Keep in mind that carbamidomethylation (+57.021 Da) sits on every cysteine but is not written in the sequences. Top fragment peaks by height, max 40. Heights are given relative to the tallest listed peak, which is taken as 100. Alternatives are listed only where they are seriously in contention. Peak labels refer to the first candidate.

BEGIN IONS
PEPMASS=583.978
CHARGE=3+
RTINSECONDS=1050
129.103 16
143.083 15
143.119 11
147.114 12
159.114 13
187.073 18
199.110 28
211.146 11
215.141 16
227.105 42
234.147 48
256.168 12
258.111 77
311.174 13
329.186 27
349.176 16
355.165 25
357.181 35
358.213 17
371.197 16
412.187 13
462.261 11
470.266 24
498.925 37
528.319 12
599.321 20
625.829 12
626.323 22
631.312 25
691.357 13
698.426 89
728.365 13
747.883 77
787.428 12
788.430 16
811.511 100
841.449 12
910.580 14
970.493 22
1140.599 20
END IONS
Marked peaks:
| m/z | ion |
|---|---|
| 147.114 | y1 +K |
| 234.147 | y2 +S |
| 349.176 | y3 +D |
| 462.261 | y4 +I |
| 599.321 | y5 +H |
| 728.365 | y6 +E |
| 841.449 | y7 +L |
| 970.493 | y8 +E |
| 1140.599 | y10 +GI |
| 747.883 | y13++ +PEQ |
| 498.925 | y13+++ |
| 143.083 | b2 +AA |
| 256.168 | b3 +I |
| 129.103 | y1-H2O |
| 625.829 | y11-H2O++ |
| 626.323 | y11-NH3++ |
| 355.165 | internal PEQ |
| 412.187 | internal PEQG |
Peptide call: AAIPEQGIELEHIDSK (99%)
Modifications: none | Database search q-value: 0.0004 | Protein: Fatty acid synthase subunit alpha (FAS2, P19097) | Position in protein: 772-787 | Taxon: Saccharomyces cerevisiae | Peptide ends: one end was not made by the enzyme

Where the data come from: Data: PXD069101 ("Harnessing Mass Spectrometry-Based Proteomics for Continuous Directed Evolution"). The sample was sourced from Saccharomyces cerevisiae. Conditions of this sample: method: nano C18 LC, Orbitrap Fusion DDA, label-free. Peptides were generated by digestion with trypsin. Fragmentation: HCD.